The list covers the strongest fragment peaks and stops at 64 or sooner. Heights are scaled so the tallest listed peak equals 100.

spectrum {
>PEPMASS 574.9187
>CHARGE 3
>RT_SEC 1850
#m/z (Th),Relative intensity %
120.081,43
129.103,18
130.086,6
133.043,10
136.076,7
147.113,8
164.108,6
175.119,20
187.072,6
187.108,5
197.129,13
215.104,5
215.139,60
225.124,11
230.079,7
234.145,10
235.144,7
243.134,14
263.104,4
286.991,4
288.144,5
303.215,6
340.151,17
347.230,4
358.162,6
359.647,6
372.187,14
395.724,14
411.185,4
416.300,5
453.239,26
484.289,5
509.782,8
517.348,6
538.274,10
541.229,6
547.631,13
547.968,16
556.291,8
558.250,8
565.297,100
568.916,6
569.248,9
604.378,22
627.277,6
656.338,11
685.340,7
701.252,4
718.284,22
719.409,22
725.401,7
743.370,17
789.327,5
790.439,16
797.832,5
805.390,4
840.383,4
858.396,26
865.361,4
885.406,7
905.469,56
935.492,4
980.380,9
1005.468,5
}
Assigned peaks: 147.113 [y1+ +K]; 234.145 [y2+ +S]; 347.230 [y3+ +L]; 484.289 [y4+ +H]; 656.338 [y6+ +GD]; 743.370 [y7+ +S]; 372.187 [y7++]; 858.396 [y8+ +D]; 1005.468 [y9+ +F]; 797.832 [y14++]; 558.250 [b5+]; 718.284 [b6+ +C[Carbamidomethyl]]; 359.647 [b6++]; 980.380 [b8+ +FD]; 129.103 [y1-H2O+]; 130.086 [y1-NH3+]; 840.383 [y8-H2O+]; 541.229 [b5-NH3+]; 701.252 [b6-NH3+]; 568.916 [precursor-H2O+++]; 569.248 [precursor-NH3+++]; 120.081 [imm(F)]; 133.043 [imm(C(cam))]
Possible sequences: {"KGEENC[Carbamidomethyl]FDSGDHLSK": "99%"}
Modified residues: carbamidomethylation on C6
Molecular formula: C70H107N21O28S
Matched intensity: 31%
Backbone bonds with an ion: 10 of 14
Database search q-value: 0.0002
Source protein: Uncharacterized protein (WBGene00118229, A0A2A6D016)
Species: Pristionchus pacificus
Residues whose order the peaks leave open: G2-N5, G10-D11

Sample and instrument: The study's record names Caenorhabditis briggsae and Pristionchus pacificus. The study tests whether the nematode GTSF-1 binds the RNA-dependent RNA polymerase RRF-3, rather than PIWI, across nematode species, and maps the binding domain. Immunoprecipitation with mass spectrometry of GTSF-1 from gravid adult lysates of C. briggsae and P. pacificus was compared with rabbit IgG control pull-downs or gtsf-1 deletion animals, with 4 biological replicates. Conditions of this sample: material: whole animals (gravid adults); genotype: wild type; treatment: IgG control (rabbit IgG); time: adult; extract: immunoprecipitation. The enzyme used for digestion was trypsin. The fragmentation method was HCD, and the measurements were made on Q Exactive Plus.